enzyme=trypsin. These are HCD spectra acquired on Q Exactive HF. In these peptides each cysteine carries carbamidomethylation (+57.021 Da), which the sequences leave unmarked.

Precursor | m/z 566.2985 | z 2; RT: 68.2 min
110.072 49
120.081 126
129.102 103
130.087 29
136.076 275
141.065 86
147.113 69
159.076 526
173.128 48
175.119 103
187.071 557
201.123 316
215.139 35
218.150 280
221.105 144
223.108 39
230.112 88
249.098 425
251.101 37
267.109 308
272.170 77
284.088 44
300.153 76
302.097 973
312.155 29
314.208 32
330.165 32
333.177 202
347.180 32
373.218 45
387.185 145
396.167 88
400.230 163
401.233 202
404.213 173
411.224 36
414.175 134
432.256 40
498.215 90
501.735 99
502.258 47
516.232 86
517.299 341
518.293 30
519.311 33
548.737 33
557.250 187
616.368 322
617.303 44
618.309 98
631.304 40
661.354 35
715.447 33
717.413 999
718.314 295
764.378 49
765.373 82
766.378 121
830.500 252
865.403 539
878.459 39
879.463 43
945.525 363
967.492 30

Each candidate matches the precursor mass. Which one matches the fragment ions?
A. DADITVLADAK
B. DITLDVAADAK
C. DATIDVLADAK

A, i.e. DADITVLADAK.

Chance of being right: 0.99
Peak assignments:
129.102	y1-18
130.087	y1-17
147.113	y1
159.076	a2
187.071	b2
201.123	y2-17
215.139	int. IT
218.150	y2
284.088	b3-18
300.153	int. ADI
302.097	b3
312.155	int. DIT-18
314.208	int. ITV
330.165	int. DIT
333.177	y3
387.185	y4-17
404.213	y4
498.215	b5-18
516.232	b5
517.299	y5
616.368	y6
717.413	y7
830.500	y8
945.525	y9